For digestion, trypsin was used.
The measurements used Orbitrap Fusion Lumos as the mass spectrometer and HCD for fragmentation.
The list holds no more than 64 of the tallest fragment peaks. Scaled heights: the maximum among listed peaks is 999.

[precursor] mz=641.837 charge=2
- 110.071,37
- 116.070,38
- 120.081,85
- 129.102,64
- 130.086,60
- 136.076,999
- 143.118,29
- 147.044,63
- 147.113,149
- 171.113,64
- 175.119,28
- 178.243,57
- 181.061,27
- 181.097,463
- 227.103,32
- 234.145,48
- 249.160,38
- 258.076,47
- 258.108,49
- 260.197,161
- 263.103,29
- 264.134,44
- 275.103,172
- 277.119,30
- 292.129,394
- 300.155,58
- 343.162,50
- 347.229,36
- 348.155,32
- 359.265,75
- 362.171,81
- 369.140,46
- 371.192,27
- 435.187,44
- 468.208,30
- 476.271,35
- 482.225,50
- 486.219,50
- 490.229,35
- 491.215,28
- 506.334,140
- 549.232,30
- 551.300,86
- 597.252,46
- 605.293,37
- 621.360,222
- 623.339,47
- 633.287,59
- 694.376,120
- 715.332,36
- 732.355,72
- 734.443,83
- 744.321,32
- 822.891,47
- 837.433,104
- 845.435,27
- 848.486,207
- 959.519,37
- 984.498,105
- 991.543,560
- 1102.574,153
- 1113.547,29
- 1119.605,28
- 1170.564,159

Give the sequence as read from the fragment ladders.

With a charge of 2+, the precursor at m/z 641.837 amounts to 1281.659 Da as a neutral molecule.

For the y series, read from the C-terminus and start from water plus a proton (19.018):
y1 147.113: +128.095 = K
y2 260.197: +113.084 = L/I
y3 359.265: +99.068 = V
y4 506.334: +147.069 = F
y5 621.360: +115.026 = D
y6 734.443: +113.083 = L/I
y7 848.486: +114.043 = N
y8 991.543: +143.057 = E(+14.02)
y9 1119.605: +128.062 = Q
The gap from the last y ion to the whole peptide (MH+) is 163.06, which corresponds to Y

b ladder from the N-terminus, baseline proton = 1.007:
b2 292.129: +291.122 = possibly Q + Y (order not shown)
b3 435.187: +143.058 = E(+14.02)
b4 549.232: +114.045 = N

The match is the peptide YQE[+14.0157]NIDFVLK. Its calculated mass is 1281.661 Da. The steps do not tell L from I, so the letters chosen there are not shown by the ladders.

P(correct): 90%
What each peak is: y1 at 147.11, y2 at 260.20, y3 at 359.27, y4 at 506.33, y5 at 621.36, y6 at 734.44, y7 at 848.49, y8 at 991.54, y9 at 1119.61, b2 at 292.13, b3 at 435.19, b4 at 549.23, y1-18 at 129.10, y1-17 at 130.09, y9-17 at 1102.57, y9-18^2+ at 551.30, b2-17 at 275.10, a2 at 264.13, E[+14.0157]N internal at 258.11, DF internal at 263.10, NID internal at 343.16, DFV internal at 362.17, E[+14.0157]NI internal at 371.19, E[+14.0157]NID internal at 486.22, NIDF internal at 490.23, immonium F at 120.08, immonium Y at 136.08